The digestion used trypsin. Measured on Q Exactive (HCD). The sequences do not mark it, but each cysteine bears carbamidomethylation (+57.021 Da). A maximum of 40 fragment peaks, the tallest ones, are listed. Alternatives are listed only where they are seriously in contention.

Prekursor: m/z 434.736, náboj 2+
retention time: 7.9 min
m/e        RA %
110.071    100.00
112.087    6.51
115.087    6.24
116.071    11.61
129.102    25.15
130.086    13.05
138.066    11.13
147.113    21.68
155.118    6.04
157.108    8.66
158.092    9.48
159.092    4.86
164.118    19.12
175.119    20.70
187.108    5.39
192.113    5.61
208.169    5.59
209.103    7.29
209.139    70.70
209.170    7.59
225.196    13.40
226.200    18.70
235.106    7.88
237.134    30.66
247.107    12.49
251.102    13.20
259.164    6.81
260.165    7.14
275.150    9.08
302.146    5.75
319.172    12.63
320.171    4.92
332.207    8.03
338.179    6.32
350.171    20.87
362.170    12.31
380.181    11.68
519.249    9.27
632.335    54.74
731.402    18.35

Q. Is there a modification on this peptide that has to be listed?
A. None.

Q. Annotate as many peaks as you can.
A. 110.07 = immonium H, 209.14 = a2+, 632.34 = y6+, 237.13 = b2+, 175.12 = y1+, 731.40 = y7+, 319.17 = y3+, 158.09 = y1-NH3+, 519.25 = y5+, 157.11 = y1-H2O+, 332.21 = b3-H2O+, 112.09 = immonium R-NH3, 302.15 = y3-NH3+

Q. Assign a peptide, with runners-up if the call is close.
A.
#1 HVLAESGR, confident

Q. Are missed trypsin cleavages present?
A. Count: 0.

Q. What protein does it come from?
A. Exocyst complex component EXO84 (DASC09_061980, A0AAV5QVY1, Saccharomycopsis crataegensis), residues 294 to 301.

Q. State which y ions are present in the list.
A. y1, y3, y5, y6 and y7.